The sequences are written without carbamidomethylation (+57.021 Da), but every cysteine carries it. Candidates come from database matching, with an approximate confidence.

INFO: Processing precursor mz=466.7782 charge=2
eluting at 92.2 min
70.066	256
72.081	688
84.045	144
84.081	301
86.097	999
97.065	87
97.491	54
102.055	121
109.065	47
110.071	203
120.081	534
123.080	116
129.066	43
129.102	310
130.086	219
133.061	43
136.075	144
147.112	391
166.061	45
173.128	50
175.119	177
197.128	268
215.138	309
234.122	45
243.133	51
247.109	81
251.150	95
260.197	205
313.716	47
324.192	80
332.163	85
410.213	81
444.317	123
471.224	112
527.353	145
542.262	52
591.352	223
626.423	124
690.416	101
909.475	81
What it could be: {"ELVM(+15.99)ALLK": "99%"}
Modifications: oxidation on M4 | Formula: C42H77N9O12S | Monoisotopic mass: 931.5412 Da | Mass error: +0.6 ppm | Intensity explained: 67% | From protein: SH3 domain-binding protein 4 (Sh3bp4, Q921I6) | Taxon: Mus musculus | Order not fixed by the main ion series: E1-L2, A5-L6
Interpreted peaks: 72.081 = Imm-V, 84.045 = Imm-E-H2O, 84.081 = Imm-K-NH3, 86.097 = Imm-L/I, 102.055 = a_1, 129.102 = y_1-H2O, 130.086 = y_1-NH3, 147.112 = y_1, 215.138 = a_2, 243.133 = b_2, 247.109 = internal VM(+15.99), 260.197 = y_2, 324.192 = b_3-H2O, 332.163 = internal M(+15.99)AL, 444.317 = y_4, 471.224 = b_4-H2O, 527.353 = y_5-CH4SO, 542.262 = b_5-H2O, 591.352 = y_5, 626.423 = y_6-CH4SO, 690.416 = y_6

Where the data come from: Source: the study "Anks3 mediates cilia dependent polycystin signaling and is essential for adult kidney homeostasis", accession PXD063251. Biological source: Mus musculus. The peptides result from digestion with trypsin. Which instrument? Q Exactive Plus.